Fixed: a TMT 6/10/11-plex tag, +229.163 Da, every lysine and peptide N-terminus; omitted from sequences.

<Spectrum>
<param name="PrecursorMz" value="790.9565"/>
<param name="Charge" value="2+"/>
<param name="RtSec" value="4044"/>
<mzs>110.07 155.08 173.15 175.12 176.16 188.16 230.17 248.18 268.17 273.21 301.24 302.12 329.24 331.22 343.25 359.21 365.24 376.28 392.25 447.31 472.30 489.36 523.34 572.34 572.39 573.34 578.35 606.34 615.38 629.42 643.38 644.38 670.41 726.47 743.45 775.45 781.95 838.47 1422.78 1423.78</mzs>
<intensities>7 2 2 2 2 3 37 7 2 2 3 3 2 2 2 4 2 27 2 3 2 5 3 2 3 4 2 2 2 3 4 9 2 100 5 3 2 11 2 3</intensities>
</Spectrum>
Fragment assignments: 376.28 is y1, 447.31 is y2, 578.35 is y3, 838.47 is y5, 359.21 is b1, 472.30 is b2, 573.34 is b3, 644.38 is b4, 743.45 is b5, 331.22 is a1, 781.95 is p-H2O 2+, 268.17 is internal AVP, 230.17 is cleaved tag
Possible sequences:
1. ELTAVPYMAK | 99%
PTMs: only the fixed ones
Elemental formula: C67[13C]8H123N13[15N]2O19S
Theoretical neutral mass: 1579.9049 Da
Precursor mass error: -4.1 ppm
Matched intensity: 39%
Bond coverage: 8 of 9
Taxon: Equus caballus
Observed mass: 1579.898 Da

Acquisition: Species of origin: Equus caballus. Sample conditions: strain: Warmblood; material: gluteus medius muscle; mixed groups: myofibrillar myopathy and control horses in one TMT10 set; extract: RIPA buffer protein extract, tryptic peptides. Digestion: trypsin. The instrument used was Q Exactive HF.